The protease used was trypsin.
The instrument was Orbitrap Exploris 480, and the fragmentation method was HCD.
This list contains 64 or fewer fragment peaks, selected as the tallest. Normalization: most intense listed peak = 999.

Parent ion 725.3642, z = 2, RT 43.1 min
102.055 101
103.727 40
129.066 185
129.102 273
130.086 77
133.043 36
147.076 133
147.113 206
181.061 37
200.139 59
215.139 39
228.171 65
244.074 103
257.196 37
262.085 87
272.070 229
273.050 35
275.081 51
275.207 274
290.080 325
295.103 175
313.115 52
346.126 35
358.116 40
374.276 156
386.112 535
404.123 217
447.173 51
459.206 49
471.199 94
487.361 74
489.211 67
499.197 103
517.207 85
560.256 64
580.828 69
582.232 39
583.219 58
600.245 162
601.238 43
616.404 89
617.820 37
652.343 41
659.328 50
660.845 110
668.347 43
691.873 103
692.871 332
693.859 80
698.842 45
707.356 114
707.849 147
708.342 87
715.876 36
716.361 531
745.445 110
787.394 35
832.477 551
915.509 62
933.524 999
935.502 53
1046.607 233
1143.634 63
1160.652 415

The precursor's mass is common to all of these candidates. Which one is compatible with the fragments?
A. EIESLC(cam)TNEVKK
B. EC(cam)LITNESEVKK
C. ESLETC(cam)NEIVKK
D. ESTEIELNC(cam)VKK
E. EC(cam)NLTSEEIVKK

Best fit: E

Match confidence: near certain, 99%
Assignments:
- 102.06: a1
- 129.10: y1-H2O
- 130.09: y1-NH3
- 133.04: C(cam) immonium
- 147.11: y1
- 215.14: int. LT
- 228.17: int. VK
- 257.20: y2-H2O
- 262.09: a2
- 272.07: b2-H2O
- 275.08: int. C(cam)N
- 275.21: y2
- 290.08: b2
- 346.13: int. SEE
- 374.28: y3
- 386.11: b3-H2O
- 404.12: b3
- 447.17: int. TSEE
- 459.21: int. SEEI
- 487.36: y4
- 489.21: a4
- 499.20: b4-H2O
- 517.21: b4
- 580.83: y10(2+)
- 600.25: b5-H2O
- 616.40: y5
- 660.85: y11(2+)
- 716.36: precursor-H2O(2+)
- 745.45: y6
- 832.48: y7
- 915.51: y8-H2O
- 933.52: y8
- 1046.61: y9
- 1143.63: y10-NH3
- 1160.65: y10